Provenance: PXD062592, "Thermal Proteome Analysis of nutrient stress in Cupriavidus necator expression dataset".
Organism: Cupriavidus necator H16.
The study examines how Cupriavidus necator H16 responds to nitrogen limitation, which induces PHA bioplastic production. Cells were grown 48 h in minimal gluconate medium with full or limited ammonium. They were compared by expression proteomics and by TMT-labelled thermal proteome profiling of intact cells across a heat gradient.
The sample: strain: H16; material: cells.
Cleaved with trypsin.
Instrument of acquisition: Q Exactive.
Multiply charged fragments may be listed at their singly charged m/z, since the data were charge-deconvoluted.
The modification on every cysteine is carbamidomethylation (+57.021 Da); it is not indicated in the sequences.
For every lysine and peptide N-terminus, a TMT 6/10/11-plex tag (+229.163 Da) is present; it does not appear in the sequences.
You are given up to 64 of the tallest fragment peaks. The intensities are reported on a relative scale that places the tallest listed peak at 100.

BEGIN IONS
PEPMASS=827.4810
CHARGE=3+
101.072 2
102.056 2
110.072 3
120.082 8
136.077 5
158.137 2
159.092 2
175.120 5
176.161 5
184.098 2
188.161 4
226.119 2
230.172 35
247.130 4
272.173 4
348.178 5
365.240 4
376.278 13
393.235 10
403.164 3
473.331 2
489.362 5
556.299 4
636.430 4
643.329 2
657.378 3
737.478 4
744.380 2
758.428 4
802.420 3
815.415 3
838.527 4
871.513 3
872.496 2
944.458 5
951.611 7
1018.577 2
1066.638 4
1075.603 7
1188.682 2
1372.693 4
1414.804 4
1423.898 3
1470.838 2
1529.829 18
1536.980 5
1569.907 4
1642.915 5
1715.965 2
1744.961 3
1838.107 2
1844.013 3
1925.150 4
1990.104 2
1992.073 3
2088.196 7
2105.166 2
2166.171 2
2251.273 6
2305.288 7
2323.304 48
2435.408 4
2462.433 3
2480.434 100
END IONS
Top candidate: YYSTAELKDLTTFLK
Confidence in the match: 99%
Other contenders: none
Mods: only the fixed ones | Formula: C108[13C]12H189N20[15N]3O32 | Mass error: +1.2 ppm | Organism: Cupriavidus necator | Precursor neutral mass: 2479.421 Da
Fragment matches: 376.278 (y1), 489.362 (y2), 636.430 (y3), 737.478 (y4), 838.527 (y5), 951.611 (y6), 1066.638 (y7), 1423.898 (y8), 1536.980 (y9), 1838.107 (y12), 1925.150 (y13), 2088.196 (y14), 393.235 (b1), 556.299 (b2), 643.329 (b3), 744.380 (b4), 815.415 (b5), 944.458 (b6), 1414.804 (b8), 1529.829 (b9), 1642.915 (b10), 1992.073 (b13), 2105.166 (b14), 365.240 (a1), 2480.434 (prec), 102.056 (imm(E)), 120.082 (imm(F)), 136.077 (imm(Y)), 230.172 (cleaved tag)